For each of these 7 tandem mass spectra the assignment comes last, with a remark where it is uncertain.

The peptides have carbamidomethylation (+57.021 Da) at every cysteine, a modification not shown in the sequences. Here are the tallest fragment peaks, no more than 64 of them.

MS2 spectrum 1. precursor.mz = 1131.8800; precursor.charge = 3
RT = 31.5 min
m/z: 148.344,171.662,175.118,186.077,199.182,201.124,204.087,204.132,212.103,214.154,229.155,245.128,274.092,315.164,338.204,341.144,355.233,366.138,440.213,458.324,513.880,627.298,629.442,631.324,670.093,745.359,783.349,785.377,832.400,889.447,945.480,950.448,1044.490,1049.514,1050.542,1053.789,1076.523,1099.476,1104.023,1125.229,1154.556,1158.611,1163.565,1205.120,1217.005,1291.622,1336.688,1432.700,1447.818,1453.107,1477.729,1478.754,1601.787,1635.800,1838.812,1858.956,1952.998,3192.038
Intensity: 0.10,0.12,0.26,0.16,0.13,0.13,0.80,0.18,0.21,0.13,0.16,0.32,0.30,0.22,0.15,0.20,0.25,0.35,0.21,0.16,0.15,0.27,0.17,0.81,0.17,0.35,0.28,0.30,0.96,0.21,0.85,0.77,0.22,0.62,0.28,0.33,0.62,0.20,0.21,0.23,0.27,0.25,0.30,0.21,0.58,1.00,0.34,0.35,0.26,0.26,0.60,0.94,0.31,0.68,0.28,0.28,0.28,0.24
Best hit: QLLSNPEMMVQIMENPFVQSMLSNPDLMR with an M+1 precursor, probability 90%
Matched intensity: 33% | Taxon: Homo sapiens | Residues the ladder does not order: Q1-L3, S4-M9, V10-V18, P25-M28
Peak identities: {"y1": 175.12, "a2": 214.15, "int(LSN)": 315.16, "b3-NH3": 338.20, "int(NPE)": 341.14, "b3": 355.23, "int(NPDL)": 440.21, "y5": 631.32, "y6": 745.36, "y7": 832.40, "y8": 945.48, "b9": 1044.49, "y9": 1076.52, "y10": 1163.57, "y11": 1291.62}

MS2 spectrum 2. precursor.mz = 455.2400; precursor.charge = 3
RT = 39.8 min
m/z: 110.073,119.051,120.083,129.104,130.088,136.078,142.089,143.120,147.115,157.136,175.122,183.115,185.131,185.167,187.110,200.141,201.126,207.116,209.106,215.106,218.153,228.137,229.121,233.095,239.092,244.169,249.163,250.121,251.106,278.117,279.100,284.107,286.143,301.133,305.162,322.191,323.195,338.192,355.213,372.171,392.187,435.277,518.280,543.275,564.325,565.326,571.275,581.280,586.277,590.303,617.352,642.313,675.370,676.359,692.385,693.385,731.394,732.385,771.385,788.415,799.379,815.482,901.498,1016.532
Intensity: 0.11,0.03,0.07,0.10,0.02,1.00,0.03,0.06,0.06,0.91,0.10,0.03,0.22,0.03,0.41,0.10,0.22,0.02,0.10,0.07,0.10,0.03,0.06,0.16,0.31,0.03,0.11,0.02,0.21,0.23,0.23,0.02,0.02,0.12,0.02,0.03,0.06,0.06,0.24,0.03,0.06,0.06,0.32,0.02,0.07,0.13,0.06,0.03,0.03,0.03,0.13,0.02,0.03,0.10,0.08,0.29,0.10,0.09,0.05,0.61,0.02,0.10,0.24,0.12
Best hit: ALYN(+0.98)IGNVYHAK, probability 80%; alternatively ALYN(+0.98)LGNVYHAK, probability 15%
Peak identities under the best match: {"immonium H": 110.07, "y1-H2O": 129.10, "y1-NH3": 130.09, "immonium Y": 136.08, "y1": 147.12, "a2": 157.14, "b2": 185.13, "y2-H2O": 200.14, "y2-NH3": 201.13, "int(HA)": 209.11, "y2": 218.15, "int(N(+0.98)I)": 229.12, "int(YN(+0.98)-CO)": 251.11, "int(YN(+0.98))": 279.10, "int(N(+0.98)IG)": 286.14, "int(YH)": 301.13, "y3-NH3": 338.19, "y3": 355.21, "int(YHA)": 372.17, "int(LYN(+0.98))": 392.19, "y4": 518.28, "y10++": 590.30, "y5": 617.35, "y6": 731.39, "y7-NH3": 771.39, "y7": 788.42, "y8": 901.50, "y9": 1016.53}

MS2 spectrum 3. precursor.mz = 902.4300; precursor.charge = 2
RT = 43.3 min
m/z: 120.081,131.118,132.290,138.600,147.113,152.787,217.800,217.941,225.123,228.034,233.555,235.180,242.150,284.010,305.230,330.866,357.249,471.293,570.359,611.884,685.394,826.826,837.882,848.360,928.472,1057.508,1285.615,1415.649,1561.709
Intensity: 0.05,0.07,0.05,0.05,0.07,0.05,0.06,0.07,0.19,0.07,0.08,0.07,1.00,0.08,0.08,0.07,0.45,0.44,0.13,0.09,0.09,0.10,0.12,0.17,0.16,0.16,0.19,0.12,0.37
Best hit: IQFENNEDQDVNPLK with an M+1 precursor, probability 90%
Matched intensity: 66% | Taxon: Homo sapiens | Residues the ladder does not order: I1-Q2, F3-N6, D8-Q9, P13-L14
Peak identities: {"immonium F": 120.08, "y1": 147.11, "b2-NH3": 225.12, "b2": 242.15, "y3": 357.25, "y4": 471.29, "y5": 570.36, "y6": 685.39, "y8": 928.47, "y9": 1057.51, "y13": 1561.71}

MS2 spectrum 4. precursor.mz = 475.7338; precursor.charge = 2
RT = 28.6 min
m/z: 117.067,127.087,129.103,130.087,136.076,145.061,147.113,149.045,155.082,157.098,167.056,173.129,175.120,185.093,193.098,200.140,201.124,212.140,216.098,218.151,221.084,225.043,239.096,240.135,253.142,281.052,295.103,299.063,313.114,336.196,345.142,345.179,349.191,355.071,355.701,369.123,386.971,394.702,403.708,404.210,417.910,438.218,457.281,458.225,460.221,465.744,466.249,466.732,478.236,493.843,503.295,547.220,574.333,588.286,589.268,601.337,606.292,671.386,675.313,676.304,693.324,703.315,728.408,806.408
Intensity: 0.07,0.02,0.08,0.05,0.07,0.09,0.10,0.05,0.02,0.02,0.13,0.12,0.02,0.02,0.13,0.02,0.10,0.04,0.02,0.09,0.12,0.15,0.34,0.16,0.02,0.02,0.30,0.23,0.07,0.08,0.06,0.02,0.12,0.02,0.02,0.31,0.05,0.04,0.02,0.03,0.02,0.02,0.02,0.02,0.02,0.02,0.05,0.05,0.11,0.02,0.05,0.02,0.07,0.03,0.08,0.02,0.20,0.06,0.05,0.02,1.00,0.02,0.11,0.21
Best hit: GSLSQEMAK, probability 99%
Matched intensity: 50% | Taxon: Homo sapiens | Residues the ladder does not order: G1-S2
Peak identities: {"a2": 117.07, "y1-H2O": 129.10, "y1-NH3": 130.09, "b2": 145.06, "y1": 147.11, "y2-H2O": 200.14, "y2-NH3": 201.12, "int(SQ)": 216.10, "y2": 218.15, "b3-H2O": 240.14, "int(SQE)": 345.14, "b4": 345.18, "y3": 349.19, "y7-H2O++": 394.70, "y7++": 403.71, "y8-H2O++": 438.22, "int(LSQE)": 458.23, "y4-H2O": 460.22, "precursor-H2O++": 466.73, "y4": 478.24, "y5-H2O": 588.29, "y5-NH3": 589.27, "y5": 606.29, "y6-H2O": 675.31, "y6-NH3": 676.30, "y6": 693.32, "y7": 806.41}

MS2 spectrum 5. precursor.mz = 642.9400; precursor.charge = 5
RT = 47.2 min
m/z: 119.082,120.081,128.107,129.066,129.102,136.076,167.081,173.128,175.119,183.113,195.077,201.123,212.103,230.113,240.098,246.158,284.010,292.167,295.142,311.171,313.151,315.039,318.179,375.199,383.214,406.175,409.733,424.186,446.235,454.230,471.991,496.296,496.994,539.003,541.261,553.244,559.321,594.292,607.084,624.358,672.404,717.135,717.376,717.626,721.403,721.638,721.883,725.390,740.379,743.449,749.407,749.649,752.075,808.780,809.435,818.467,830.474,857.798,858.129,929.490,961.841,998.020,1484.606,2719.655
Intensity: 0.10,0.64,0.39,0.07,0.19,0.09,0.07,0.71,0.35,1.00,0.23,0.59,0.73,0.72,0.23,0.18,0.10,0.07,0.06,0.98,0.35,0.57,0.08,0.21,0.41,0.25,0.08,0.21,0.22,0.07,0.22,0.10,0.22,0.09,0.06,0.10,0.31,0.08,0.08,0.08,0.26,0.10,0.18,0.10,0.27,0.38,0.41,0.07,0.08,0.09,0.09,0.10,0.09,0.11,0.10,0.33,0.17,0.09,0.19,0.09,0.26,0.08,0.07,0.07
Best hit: VTQPNTFGLFLYKEQGYHRLPPGALAHR, probability 90%
Matched intensity: 40% | Taxon: Homo sapiens | Residues the ladder does not order: V1-T2, Q3-L20, G23-A24, A26-H27
Peak identities: {"immonium F": 120.08, "immonium Y": 136.08, "a2": 173.13, "y1": 175.12, "b2-H2O": 183.11, "b2": 201.12, "b3-H2O": 311.17, "int(PNT)": 313.15, "int(FGL)": 318.18, "y3": 383.21, "y8++": 409.73, "y4": 496.30, "y6": 624.36, "y7": 721.40, "y8": 818.47}

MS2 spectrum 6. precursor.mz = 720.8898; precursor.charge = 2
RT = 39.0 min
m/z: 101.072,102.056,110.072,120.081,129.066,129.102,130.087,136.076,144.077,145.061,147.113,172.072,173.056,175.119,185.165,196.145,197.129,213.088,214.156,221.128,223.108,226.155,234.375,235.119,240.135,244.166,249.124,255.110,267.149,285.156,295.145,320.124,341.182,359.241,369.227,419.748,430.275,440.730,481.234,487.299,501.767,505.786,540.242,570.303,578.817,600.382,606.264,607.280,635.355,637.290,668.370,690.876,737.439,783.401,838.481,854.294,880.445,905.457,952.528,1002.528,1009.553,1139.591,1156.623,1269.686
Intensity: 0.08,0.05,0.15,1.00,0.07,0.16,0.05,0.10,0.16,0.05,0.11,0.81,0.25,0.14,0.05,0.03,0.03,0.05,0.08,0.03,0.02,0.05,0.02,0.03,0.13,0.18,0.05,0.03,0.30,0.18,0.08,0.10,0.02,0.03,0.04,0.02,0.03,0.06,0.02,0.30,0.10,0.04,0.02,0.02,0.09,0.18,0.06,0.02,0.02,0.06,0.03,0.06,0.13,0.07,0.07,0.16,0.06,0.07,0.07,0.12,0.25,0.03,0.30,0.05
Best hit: (+43.01)-QIFGNTHIGAALR, probability 99%
Matched intensity: 62% | Taxon: Homo sapiens | Residues the ladder does not order: A11-L12
Peak identities: {"immonium Q": 101.07, "immonium H": 110.07, "immonium F": 120.08, "int(GA)": 129.07, "a1": 144.08, "b1": 172.07, "y1": 175.12, "b2-H2O": 267.15, "b2": 285.16, "y3": 359.24, "y7++": 369.23, "y8++": 419.75, "y4": 430.28, "y5": 487.30, "y11-NH3++": 570.30, "y11++": 578.82, "y6": 600.38, "y12++": 635.36, "y7": 737.44, "y8": 838.48, "y9": 952.53, "y10": 1009.55, "y11-NH3": 1139.59, "y11": 1156.62, "y12": 1269.69}

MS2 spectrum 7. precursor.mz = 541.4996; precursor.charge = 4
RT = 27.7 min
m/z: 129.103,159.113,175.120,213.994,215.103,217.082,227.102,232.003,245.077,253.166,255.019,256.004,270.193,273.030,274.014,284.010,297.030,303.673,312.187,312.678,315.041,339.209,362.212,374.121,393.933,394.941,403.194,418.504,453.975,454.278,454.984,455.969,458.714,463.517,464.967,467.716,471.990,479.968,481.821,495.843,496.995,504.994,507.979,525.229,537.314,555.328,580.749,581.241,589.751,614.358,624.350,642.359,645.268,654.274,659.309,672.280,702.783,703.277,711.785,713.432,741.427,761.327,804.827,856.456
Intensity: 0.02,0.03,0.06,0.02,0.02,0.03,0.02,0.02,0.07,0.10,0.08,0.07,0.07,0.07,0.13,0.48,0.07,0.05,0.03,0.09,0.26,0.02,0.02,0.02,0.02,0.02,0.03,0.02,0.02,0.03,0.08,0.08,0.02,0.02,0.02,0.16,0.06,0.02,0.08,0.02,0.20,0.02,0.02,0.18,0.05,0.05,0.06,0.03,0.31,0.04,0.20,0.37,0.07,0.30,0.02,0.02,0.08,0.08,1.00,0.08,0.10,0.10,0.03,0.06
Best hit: LRPSTSVDEEDEESERER, probability 99%
Matched intensity: 65% | Taxon: Homo sapiens | Residues the ladder does not order: L1-R2, P3-S4, E13-E17
Peak identities: {"y1": 175.12, "int(VD)": 215.10, "int(ES)": 217.08, "int(DE)": 245.08, "b2-NH3": 253.17, "b2": 270.19, "b6-H2O++": 312.68, "b7-H2O++": 362.21, "int(DEE)": 374.12, "y6++": 403.19, "b4": 454.28, "y7-H2O++": 458.71, "y7++": 467.72, "y8++": 525.23, "b5-H2O": 537.31, "b5": 555.33, "y9-H2O++": 580.75, "y9-NH3++": 581.24, "y9++": 589.75, "b6-H2O": 624.35, "b6": 642.36, "y10-H2O++": 645.27, "y10++": 654.27, "y5-NH3": 659.31, "y11-H2O++": 702.78, "y11-NH3++": 703.28, "y11++": 711.79, "a7": 713.43, "b7": 741.43, "y12++": 761.33, "y13++": 804.83, "b8": 856.46}

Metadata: The sample was taken from Homo sapiens. The proteins underwent trypsin digestion. MS/MS fragmentation: HCD.